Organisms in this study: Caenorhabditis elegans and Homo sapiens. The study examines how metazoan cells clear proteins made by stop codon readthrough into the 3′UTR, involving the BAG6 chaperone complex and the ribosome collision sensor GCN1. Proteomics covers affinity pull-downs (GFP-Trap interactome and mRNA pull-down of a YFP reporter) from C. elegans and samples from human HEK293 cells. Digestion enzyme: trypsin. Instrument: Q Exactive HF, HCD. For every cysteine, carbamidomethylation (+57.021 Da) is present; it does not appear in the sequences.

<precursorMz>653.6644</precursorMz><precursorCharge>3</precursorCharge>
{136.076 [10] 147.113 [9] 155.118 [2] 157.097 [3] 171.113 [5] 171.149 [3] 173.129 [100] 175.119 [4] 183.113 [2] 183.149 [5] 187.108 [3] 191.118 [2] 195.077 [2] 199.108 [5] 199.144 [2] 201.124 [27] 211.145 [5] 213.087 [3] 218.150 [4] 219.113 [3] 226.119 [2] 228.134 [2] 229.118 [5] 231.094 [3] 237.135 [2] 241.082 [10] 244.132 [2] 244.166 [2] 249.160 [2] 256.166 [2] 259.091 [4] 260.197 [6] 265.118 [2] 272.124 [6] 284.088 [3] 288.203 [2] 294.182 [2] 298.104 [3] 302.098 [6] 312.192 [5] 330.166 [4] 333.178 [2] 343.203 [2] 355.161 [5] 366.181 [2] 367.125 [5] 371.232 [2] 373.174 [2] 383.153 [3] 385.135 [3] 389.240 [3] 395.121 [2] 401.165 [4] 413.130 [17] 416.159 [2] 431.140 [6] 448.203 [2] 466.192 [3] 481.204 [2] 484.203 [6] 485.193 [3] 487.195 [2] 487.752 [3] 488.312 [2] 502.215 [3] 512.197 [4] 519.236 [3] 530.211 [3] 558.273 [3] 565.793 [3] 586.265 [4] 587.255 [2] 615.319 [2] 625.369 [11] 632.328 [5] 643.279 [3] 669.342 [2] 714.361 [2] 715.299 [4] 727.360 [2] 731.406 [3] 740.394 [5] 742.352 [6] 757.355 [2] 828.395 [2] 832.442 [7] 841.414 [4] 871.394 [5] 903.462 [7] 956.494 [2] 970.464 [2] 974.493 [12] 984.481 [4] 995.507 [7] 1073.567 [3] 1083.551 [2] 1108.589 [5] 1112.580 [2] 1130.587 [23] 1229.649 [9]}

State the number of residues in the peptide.
18 residues in total.

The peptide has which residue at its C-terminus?
Residue: lysine (K).

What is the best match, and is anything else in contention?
{"TVEEGDVVGVAYDHVELK": "99%"}

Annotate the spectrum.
{"a2": 173.129, "b2": 201.124, "y10": 1130.587, "y8": 974.493, "y5": 625.369, "imm Y": 136.076, "internal EE-H2O": 241.082, "y11": 1229.649, "y1": 147.113, "y7": 903.462, "internal GDV": 272.124, "y2": 260.197, "internal EEGD": 431.140, "internal EGD": 302.098, "y6": 740.394, "internal VE": 229.118, "internal VA": 171.113, "internal EE": 259.091, "internal EGDV": 401.165, "b3": 330.166, "internal EGD-H2O": 284.088, "y10++": 565.793, "y9": 1073.567, "internal VG": 157.097, "y3": 389.240, "internal VV-CO": 171.149, "y8++": 487.752, "y4": 488.312, "internal AYDH": 487.195, "internal GVA": 228.134, "internal VVG": 256.166, "y3-H2O": 371.232, "b2-H2O": 183.113, "internal HV": 237.135, "y10-H2O": 1112.580, "y8-H2O": 956.494, "internal VV": 199.144, "internal YDH": 416.159, "internal DHVE": 481.204, "internal HVE": 366.181}

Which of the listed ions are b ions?
b2 and b3.